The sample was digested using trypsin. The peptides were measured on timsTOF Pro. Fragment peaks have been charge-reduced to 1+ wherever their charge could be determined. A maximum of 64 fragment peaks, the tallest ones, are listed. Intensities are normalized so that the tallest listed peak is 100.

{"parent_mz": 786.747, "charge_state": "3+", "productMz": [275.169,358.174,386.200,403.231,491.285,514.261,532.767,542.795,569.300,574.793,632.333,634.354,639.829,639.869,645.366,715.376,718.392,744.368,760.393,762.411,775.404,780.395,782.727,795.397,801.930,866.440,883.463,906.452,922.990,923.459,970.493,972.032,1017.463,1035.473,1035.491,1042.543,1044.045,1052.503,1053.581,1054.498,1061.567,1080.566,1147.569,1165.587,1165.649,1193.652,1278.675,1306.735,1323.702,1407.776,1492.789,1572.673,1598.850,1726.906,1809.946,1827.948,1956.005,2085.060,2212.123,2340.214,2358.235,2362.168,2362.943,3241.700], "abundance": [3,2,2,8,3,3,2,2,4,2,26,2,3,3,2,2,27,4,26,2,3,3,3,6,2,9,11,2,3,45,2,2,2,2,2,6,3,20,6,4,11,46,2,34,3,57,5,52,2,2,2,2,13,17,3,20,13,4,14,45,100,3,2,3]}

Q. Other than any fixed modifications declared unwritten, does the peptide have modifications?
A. Yes. Modification list: hydroxyisobutyrylation on K9.

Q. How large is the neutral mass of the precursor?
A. By the relation M = (m/z − 1.00728) × 3, M is 2357.219 Da.

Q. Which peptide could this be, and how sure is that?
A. LRPSDPEAK(hib)ILEYQTQQQK
How sure: 0.90

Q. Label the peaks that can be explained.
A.
m/z 275.169: y2
m/z 358.174: internal QTQ
m/z 386.200: y3-NH3
m/z 403.231: y3
m/z 514.261: y4-NH3
m/z 569.300: b5
m/z 574.793: y9-NH3^2+
m/z 632.333: y5
m/z 639.829: y10^2+
m/z 645.366: b11-NH3^2+
m/z 718.392: b12^2+
m/z 760.393: y6
m/z 795.397: b7
m/z 866.440: b8
m/z 923.459: y7
m/z 1035.473: y8-NH3
m/z 1042.543: b17^2+
m/z 1052.503: y8
m/z 1080.566: b9
m/z 1147.569: y9-H2O
m/z 1165.587: y9
m/z 1165.649: a10
m/z 1193.652: b10
m/z 1278.675: y10
m/z 1306.735: b11
m/z 1492.789: y11
m/z 1598.850: b13
m/z 1726.906: b14
m/z 1809.946: b15-H2O
m/z 1827.948: b15
m/z 1956.005: b16
m/z 2212.123: b18
m/z 2358.235: parent

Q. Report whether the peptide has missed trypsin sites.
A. The peptide contains none.

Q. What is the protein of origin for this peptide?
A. Peroxisomal acyl-coenzyme A oxidase 2 (Acox2, Q9QXD1), residues 328 to 346.